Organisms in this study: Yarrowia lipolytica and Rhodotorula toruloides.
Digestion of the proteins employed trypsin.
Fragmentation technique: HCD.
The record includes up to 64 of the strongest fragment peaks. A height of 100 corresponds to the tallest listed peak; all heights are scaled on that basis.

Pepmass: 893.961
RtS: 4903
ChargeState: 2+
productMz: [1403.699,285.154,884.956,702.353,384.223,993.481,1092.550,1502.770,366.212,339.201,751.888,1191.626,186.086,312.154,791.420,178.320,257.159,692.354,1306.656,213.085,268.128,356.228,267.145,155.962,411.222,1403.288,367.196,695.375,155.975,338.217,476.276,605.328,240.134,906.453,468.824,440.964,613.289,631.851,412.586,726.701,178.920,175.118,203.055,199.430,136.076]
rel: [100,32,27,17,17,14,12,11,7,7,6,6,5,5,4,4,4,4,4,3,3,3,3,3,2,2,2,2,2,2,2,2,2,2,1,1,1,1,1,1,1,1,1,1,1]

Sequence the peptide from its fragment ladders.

The precursor ion (m/z 893.961, charge 2+) has a neutral mass of 1785.907 Da.

Take water plus a proton (19.018) as the start and read the y series from the C-terminus:
y1 175.118: +156.100 = R
y 476.276: +301.158 = residues left unassigned
y 605.328: +129.052 = E
y 692.354: +87.026 = S
y 791.420: +99.066 = V
y 906.453: +115.033 = D
y 993.481: +87.028 = S
y 1092.550: +99.069 = V
y 1191.626: +99.076 = V
y 1306.656: +115.030 = D
y 1403.699: +97.043 = P
y 1502.770: +99.071 = V
Difference between MH+ and the last y ion: 284.14 = tentatively F + H, or Q + R, order unknown

Start at 1.007 (a proton) and follow the b series from the N-terminus:
b2 186.086: +185.079 = tentatively A + N, or G + Q, order unknown
b3 285.154: +99.068 = V
b4 384.223: +99.069 = V
b 695.375: +311.152 = residues left unassigned

So far the sequence reads [185.079 Da]VVPDVVSDVSE[301.158 Da]R, with masses in place of the unread parts.

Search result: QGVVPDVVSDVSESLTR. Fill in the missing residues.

- QG: calculated 185.080, observed 185.079
- SLT: calculated 301.164, observed 301.158
Peptide mass: 1785.911 Da (calculated).

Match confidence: 0.99
Fragment ions: y1 at 175.118, b2 at 186.086, internal-PD at 213.085, a3 at 257.159, b3-H2O at 267.145, b3-NH3 at 268.128, b3 at 285.154, internal-VPD at 312.154, a4 at 356.228, b4-H2O at 366.212, b4-NH3 at 367.196, b4 at 384.223, internal-VVPD at 411.222, y4 at 476.276, y5 at 605.328, y6 at 692.354, b7 at 695.375, y13²⁺ at 702.353, y14²⁺ at 751.888, y7 at 791.420, precursor-H2O²⁺ at 884.956, y8 at 906.453, y9 at 993.481, y10 at 1092.550, y11 at 1191.626, y12 at 1306.656, y13 at 1403.699, y14 at 1502.770